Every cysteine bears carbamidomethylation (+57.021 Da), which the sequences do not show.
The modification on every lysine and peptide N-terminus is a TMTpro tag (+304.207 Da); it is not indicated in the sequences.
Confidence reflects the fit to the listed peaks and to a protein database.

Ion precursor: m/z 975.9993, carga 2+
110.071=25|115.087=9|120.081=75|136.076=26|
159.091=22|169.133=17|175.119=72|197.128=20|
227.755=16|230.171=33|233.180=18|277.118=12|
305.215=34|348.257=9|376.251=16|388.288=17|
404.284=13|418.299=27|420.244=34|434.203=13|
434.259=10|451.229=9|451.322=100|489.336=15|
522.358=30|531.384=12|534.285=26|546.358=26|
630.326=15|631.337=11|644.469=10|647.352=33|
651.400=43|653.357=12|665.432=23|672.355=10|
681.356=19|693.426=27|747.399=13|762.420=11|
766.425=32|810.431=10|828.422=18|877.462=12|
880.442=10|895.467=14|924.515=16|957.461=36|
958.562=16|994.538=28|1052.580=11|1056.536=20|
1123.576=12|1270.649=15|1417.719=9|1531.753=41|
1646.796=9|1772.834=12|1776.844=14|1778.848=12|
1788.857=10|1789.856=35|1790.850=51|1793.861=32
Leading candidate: DNFFEVFTPVFER
Confidence: very high
PTMs: only the fixed ones; Calculated monoisotopic mass: 1949.9848 Da; Intensity explained: 38%; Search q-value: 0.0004; Source protein: DnaJ homolog subfamily C member 2 (DNAJC2, Q99543); Taxon: Homo sapiens; Observed mass: 1949.984 Da; Residues whose order the peaks leave open: F7-T8, P9-V10, F11-E12
Fragment annotation: 175.119 (y1+) | 451.229 (y3+) | 647.352 (y5+) | 895.467 (y7+) | 994.538 (y8+) | 1123.576 (y9+) | 1270.649 (y10+) | 1417.719 (y11+) | 1531.753 (y12+) | 420.244 (b1+) | 534.285 (b2+) | 681.356 (b3+) | 828.422 (b4+) | 957.461 (b5+) | 1056.536 (b6+) | 434.203 (y3-NH3+) | 630.326 (y5-NH3+) | 877.462 (y7-H2O+) | 653.357 (a3+) | 120.081 (imm(F)) | 305.215 (intact tag)

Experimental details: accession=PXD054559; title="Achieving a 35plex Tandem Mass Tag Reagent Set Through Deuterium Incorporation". The sample was obtained from Homo sapiens. Sample details: material: cells. Digest: trypsin. Fragmented by HCD.